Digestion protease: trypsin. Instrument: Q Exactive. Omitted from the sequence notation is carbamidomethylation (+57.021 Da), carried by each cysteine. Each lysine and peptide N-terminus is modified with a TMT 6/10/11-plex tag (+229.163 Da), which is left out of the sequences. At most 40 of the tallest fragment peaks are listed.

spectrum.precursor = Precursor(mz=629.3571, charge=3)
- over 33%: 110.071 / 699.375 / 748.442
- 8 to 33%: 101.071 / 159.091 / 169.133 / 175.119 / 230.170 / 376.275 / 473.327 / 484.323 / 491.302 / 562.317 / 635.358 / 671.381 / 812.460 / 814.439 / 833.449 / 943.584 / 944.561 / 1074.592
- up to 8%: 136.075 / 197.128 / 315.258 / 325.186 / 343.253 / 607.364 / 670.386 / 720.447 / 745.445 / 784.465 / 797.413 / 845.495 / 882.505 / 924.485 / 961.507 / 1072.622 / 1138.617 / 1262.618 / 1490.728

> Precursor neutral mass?
Applying (m/z − 1.00728) × 3 yields 1885.049 Da.

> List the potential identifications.
IEYLPVQWHDK
Probability correct: 99%

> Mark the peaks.
y_1	376.275
y_2	491.302
y_4	814.439
y_7	1138.617
b_1	343.253
b_3	635.358
b_4	748.442
b_5	845.495
b_6	944.561
b_7	1072.622
y_4-NH3	797.413
y_5-H2O	924.485
y_9-NH3^2	699.375
a_1	315.258
a_3	607.364
a_4	720.447
int PV-CO	169.133
int PV	197.128
int PVQ	325.186
Imm-Q	101.071
Imm-H	110.071
Imm-Y	136.075
Imm-W	159.091
whole tag	230.170

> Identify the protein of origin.
Phospholipase DDHD2 (NEMVEDRAFT_v1g117655, A7SGQ9), residues 240 to 250.

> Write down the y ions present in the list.
y1, y2, y4 and y7.